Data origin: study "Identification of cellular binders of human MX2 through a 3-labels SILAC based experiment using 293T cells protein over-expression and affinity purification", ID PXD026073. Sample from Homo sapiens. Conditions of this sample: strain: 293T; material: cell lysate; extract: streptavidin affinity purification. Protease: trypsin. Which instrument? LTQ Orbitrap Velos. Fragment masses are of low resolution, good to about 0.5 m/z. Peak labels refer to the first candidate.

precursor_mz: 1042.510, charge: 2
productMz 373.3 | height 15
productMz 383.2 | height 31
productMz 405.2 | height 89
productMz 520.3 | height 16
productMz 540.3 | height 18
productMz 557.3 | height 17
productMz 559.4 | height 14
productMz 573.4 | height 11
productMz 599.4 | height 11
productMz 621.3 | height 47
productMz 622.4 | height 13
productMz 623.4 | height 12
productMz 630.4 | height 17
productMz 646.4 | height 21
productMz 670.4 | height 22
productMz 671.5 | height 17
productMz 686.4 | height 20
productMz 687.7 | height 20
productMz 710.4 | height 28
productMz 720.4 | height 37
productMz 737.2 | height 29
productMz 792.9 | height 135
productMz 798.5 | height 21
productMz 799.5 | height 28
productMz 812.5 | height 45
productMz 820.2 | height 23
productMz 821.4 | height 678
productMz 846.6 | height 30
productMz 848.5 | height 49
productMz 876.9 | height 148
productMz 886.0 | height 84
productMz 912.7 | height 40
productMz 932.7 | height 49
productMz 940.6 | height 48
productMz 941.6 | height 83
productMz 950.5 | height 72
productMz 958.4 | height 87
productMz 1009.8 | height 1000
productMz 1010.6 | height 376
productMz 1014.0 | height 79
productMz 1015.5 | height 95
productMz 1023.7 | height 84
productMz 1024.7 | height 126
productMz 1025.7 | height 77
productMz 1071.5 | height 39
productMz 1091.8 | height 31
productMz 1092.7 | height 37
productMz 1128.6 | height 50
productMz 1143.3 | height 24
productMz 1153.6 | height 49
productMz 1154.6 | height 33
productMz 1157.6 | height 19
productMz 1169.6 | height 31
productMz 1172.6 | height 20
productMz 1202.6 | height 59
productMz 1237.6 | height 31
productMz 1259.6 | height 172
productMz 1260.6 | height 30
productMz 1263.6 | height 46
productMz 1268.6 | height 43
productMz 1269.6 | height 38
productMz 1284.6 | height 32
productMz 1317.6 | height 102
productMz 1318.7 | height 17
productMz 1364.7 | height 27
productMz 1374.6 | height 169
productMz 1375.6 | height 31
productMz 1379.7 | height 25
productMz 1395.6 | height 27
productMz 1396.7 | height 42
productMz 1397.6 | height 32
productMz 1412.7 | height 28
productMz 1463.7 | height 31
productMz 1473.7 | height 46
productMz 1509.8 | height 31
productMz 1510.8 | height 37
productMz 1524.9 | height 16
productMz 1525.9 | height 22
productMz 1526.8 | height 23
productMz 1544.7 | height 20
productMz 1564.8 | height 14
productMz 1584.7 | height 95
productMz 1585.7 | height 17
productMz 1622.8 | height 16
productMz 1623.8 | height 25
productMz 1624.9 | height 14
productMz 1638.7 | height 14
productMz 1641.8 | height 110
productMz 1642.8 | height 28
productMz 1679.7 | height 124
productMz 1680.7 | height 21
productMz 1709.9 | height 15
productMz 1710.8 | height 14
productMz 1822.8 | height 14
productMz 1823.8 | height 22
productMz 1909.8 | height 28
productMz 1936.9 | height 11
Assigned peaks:
* 405.2 = y3+ +MVR
* 520.3 = y4+ +D
* 621.3 = y5+ +T
* 720.4 = y6+ +V
* 821.4 = y7+ +T
* 958.4 = y8+ +H
* 1071.5 = y9+ +L
* 1259.6 = y10+ +M[+57.0215]
* 1374.6 = y11+ +D
* 1473.7 = y12+ +V
* 1641.8 = y14+ +PA
* 886.0 = y15++ +E
* 950.5 = y16++ +E
* 540.3 = b5+
* 710.4 = b7+ +AV
* 1263.6 = b11+
* 1364.7 = b12+ +T
* 1463.7 = b13+ +V
* 1564.8 = b14+ +T
* 1679.7 = b15+ +D
* 1909.8 = b17+ +MV
* 1526.8 = y13-H2O+
* 1623.8 = y14-H2O+
* 876.9 = y15-H2O++
* 941.6 = y16-H2O++ or y8-NH3+
* 622.4 = y5+ iso1
* 1260.6 = y10+ iso1
* 1375.6 = y11+ iso1
* 1624.9 = y14-H2O+ iso1
* 1642.8 = y14+ iso1
* 1680.7 = b15+ iso1
Candidate peptides: {"ALEEPAVDM[+57.0215]LHTVTDMVR": "more likely than not, 65%", "ALEEPAVDMLH[+57.0215]TVTDMVR": "less likely, 5%"}